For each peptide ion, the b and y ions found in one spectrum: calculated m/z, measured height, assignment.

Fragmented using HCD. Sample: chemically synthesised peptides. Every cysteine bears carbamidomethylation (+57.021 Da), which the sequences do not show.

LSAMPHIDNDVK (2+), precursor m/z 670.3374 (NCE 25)
* 147.113 -> 18 y1
* 201.123 -> 6 b2
* 246.181 -> 34 y2
* 272.160 -> 24 b3
* 403.201 -> 8 b4
* 469.241 -> 40 y8(2+)
* 475.251 -> 6 y4
* 534.761 -> 6 y9(2+)
* 570.279 -> 8 y10(2+)
* 590.278 -> 6 y5
* 613.795 -> 16 y11(2+)
* 937.474 -> 100 y8
* 1068.514 -> 5 y9
* 1094.494 -> 29 b10
* 1193.562 -> 6 b11

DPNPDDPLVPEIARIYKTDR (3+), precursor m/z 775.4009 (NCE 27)
* 175.119 -> 23 y1
* 213.087 -> 17 b2
* 327.130 -> 16 b3
* 539.210 -> 6 b5
* 568.333 -> 4 y9(2+)
* 654.237 -> 7 b6
* 681.380 -> 33 y11(2+)
* 682.352 -> 20 y5
* 730.915 -> 6 y12(2+)
* 765.383 -> 16 b14(2+)
* 787.457 -> 5 y13(2+)
* 835.983 -> 86 y14(2+)
* 893.497 -> 25 y15(2+)
* 951.010 -> 14 y16(2+)
* 951.537 -> 7 y7
* 963.442 -> 6 b9
* 999.536 -> 100 y17(2+)
* 1056.558 -> 11 y18(2+)
* 1075.542 -> 11 b19(2+)

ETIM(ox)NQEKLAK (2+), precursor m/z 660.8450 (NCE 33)
* 147.113 -> 77 y1
* 218.150 -> 94 y2
* 231.098 -> 49 b2
* 331.234 -> 56 y3
* 344.182 -> 12 b3
* 415.740 -> 6 y7(2+)
* 459.329 -> 50 y4
* 489.258 -> 53 y8(2+)
* 491.217 -> 6 b4
* 545.800 -> 44 y9(2+)
* 588.372 -> 38 y5
* 596.324 -> 26 y10(2+)
* 605.260 -> 5 b5
* 716.430 -> 30 y6
* 733.319 -> 8 b6
* 830.473 -> 100 y7
* 862.361 -> 8 b7
* 977.508 -> 79 y8
* 990.456 -> 5 b8
* 1090.593 -> 19 y9
* 1103.540 -> 10 b9
* 1174.577 -> 9 b10

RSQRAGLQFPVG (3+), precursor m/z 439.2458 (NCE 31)
* 175.108 -> 1 y2
* 264.654 -> 1 b4(2+)
* 272.160 -> 4 y3
* 300.172 -> 1 b5(2+)
* 328.683 -> 1 b6(2+)
* 385.225 -> 7 b7(2+)
* 419.229 -> 1 y4
* 449.254 -> 70 b8(2+)
* 522.789 -> 100 b9(2+)
* 571.315 -> 2 b10(2+)
* 599.337 -> 1 b5
* 620.849 -> 1 b11(2+)
* 897.501 -> 1 b8

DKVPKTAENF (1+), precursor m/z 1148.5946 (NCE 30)
* 343.198 -> 4 b3
* 568.345 -> 4 b5
* 669.393 -> 6 b6
* 709.352 -> 5 y6
* 740.430 -> 9 b7
* 806.404 -> 100 y7
* 869.473 -> 11 b8
* 905.473 -> 7 y8
* 983.516 -> 10 b9
* 1033.568 -> 10 y9

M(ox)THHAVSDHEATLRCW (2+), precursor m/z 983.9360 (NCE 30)
* 386.149 -> 40 b3
* 523.208 -> 48 b4
* 594.245 -> 28 b5
* 693.314 -> 24 b6
* 791.365 -> 72 y13(2+)
* 806.398 -> 40 y6
* 859.894 -> 71 y14(2+)
* 895.373 -> 39 b8
* 910.418 -> 19 y15(2+)
* 935.440 -> 16 y7
* 1072.499 -> 100 y8
* 1274.558 -> 65 y10
* 1373.627 -> 60 y11
* 1444.664 -> 66 y12
* 1581.723 -> 32 y13